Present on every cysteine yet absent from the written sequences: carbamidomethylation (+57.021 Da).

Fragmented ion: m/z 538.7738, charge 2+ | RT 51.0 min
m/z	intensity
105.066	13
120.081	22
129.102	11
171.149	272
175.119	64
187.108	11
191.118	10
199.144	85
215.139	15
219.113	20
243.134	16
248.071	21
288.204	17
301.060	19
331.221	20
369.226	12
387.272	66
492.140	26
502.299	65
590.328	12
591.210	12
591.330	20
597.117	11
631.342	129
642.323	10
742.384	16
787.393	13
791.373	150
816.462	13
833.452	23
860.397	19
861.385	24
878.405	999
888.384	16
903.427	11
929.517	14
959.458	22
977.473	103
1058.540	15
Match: VVSCEDVLR
Conf.: almost certain, 99%
Modifications: only the fixed ones
Molecular formula: C44H77N13O16S
Matched intensity: 86%
Bond coverage: 8 of 8
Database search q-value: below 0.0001
Measured neutral mass: 1075.533 Da
Fragment ions: y7 = 878.41, a2 = 171.15, y6 = 791.37, y5 = 631.34, y8 = 977.47, b2 = 199.14, y3 = 387.27, y4 = 502.30, y1 = 175.12, SCED internal = 492.14, y7-NH3 = 861.39, y8-H2O = 959.46, SC internal = 248.07, y7-H2O = 860.40, y2 = 288.20, VS internal = 187.11

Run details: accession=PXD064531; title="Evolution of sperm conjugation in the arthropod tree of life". Sample details: organism: Cuerna striata; material: spermatostyles (pooled from several males); extract: SDS-PAGE gel slice, in-gel tryptic digest; fraction: gel slice 2. Digestion was done with trypsin. MS used: Orbitrap Fusion Lumos.